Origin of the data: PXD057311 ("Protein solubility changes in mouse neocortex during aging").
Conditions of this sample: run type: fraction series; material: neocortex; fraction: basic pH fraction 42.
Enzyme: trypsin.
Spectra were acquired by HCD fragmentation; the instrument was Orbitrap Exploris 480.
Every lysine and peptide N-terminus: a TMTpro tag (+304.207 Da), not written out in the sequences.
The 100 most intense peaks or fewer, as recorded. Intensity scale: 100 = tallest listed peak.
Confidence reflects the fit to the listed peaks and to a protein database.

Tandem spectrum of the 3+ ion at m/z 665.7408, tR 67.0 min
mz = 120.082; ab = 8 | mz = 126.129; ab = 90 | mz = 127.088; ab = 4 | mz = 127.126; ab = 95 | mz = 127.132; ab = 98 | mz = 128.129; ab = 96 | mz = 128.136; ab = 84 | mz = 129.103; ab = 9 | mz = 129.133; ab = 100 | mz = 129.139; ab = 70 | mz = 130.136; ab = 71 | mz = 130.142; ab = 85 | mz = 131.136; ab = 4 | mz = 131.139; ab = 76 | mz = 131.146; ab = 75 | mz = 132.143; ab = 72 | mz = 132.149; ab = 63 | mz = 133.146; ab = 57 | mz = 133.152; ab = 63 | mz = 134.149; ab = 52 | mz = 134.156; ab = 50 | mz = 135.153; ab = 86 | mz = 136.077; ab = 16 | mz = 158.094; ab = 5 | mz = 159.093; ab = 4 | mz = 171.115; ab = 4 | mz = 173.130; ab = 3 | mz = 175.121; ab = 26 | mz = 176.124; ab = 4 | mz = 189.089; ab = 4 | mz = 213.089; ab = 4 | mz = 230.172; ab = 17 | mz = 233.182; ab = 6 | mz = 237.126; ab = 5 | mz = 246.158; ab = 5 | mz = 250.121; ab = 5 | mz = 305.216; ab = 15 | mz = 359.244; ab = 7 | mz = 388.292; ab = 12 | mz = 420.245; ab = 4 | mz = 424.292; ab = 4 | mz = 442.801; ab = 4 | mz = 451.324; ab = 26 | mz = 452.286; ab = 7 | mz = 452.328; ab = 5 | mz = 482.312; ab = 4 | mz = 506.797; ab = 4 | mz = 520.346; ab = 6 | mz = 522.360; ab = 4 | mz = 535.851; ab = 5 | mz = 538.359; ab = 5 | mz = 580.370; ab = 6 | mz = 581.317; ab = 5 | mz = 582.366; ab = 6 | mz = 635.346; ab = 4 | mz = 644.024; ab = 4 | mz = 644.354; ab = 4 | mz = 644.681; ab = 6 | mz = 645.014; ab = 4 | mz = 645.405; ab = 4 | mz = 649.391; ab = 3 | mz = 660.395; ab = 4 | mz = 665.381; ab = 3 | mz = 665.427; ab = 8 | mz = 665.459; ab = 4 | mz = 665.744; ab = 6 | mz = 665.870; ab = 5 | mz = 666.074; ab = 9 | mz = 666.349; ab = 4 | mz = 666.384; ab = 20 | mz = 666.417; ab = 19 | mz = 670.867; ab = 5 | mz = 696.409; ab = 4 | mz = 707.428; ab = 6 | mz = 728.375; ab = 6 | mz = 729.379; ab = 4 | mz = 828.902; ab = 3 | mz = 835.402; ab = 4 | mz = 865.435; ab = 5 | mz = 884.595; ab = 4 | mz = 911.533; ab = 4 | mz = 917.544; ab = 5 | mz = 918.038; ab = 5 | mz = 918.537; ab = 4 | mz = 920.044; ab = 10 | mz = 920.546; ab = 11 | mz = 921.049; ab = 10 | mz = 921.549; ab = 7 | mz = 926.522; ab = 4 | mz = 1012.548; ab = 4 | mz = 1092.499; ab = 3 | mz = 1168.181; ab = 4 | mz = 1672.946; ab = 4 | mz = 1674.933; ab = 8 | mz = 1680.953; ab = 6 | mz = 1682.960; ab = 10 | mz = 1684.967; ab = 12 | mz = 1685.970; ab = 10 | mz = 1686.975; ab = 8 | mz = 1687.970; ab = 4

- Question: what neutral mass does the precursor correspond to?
  1994.201 Da; that is (m/z − 1.00728) times 3.

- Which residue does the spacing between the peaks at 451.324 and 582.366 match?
  The peaks are 131.042 apart, matching methionine (M) with residue mass 131.040.

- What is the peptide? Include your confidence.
  FKVSTQNMK (confidence 0.99)

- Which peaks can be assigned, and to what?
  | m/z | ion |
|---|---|
| 451.324 | y1 |
| 582.366 | y2 |
| 696.409 | y3 |
| 1012.548 | y6 |
| 452.286 | b1 |
| 884.595 | b2 |
| 442.801 | b2++ |
| 535.851 | b4++ |
| 707.428 | b7++ |
| 424.292 | a1 |
| 665.744 | parent+++ |
| 120.082 | imm. F |
| 305.216 | intact tag |
| 126.129 | reporter |
| 127.126 | reporter |
| 127.132 | reporter |
| 128.129 | reporter |
| 128.136 | reporter |
| 129.133 | reporter |
| 129.139 | reporter |
| 130.136 | reporter |
| 130.142 | reporter |
| 131.136 | reporter |
| 131.139 | reporter |
| 131.146 | reporter |
| 132.143 | reporter |
| 132.149 | reporter |
| 133.146 | reporter |
| 133.152 | reporter |
| 134.149 | reporter |
| 134.156 | reporter |
| 135.153 | reporter |
| 452.328 | y1 isotope |
| 666.074 | parent+++ isotope |